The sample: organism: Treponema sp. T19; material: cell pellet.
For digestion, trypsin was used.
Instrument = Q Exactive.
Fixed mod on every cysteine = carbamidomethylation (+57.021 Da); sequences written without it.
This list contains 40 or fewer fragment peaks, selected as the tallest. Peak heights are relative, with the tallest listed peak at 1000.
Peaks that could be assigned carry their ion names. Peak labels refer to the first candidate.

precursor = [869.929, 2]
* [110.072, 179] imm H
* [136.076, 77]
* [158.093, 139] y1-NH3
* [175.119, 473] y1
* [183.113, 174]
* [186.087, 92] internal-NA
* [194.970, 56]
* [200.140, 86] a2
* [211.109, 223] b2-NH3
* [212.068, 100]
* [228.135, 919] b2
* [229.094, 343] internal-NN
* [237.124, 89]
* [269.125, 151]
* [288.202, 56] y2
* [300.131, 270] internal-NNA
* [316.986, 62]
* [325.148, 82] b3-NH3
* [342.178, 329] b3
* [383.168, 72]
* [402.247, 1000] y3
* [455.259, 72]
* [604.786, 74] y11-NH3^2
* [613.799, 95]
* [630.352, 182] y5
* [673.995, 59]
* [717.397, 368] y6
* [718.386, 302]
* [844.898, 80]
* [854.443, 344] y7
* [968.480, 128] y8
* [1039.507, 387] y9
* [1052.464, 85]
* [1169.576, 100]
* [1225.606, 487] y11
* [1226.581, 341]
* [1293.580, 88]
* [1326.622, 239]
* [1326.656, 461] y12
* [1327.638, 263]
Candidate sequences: {"INNATGEANHSLDNIR": 0.99}
PTMs: none; Matched intensity: 73%; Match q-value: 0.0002; Residues the ladder does not order: I1-N2, G6-E7, L12-D13